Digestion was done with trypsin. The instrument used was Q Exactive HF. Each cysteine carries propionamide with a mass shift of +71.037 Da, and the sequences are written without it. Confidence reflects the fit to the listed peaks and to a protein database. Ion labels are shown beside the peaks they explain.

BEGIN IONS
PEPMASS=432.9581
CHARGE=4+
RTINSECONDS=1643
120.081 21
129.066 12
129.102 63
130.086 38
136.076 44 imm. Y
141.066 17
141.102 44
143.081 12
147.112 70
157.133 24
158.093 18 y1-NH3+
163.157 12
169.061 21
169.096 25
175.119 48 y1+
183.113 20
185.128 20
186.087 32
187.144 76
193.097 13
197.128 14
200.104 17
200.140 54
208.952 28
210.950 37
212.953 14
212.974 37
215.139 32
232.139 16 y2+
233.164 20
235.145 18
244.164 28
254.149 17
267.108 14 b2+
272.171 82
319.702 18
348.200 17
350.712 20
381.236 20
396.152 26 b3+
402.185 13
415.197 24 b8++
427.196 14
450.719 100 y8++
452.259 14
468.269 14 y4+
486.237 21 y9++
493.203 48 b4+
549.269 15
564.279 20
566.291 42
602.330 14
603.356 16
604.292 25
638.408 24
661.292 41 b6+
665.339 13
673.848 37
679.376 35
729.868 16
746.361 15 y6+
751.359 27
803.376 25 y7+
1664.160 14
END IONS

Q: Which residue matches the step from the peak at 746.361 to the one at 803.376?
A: A gap of 57.015 fits glycine (G), residue mass 57.021.

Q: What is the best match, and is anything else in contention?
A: HEEPPAPAPGYDVHGR (prob. 99%)

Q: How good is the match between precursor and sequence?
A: We calculate m/z 432.9577, so the error is +1.0 ppm.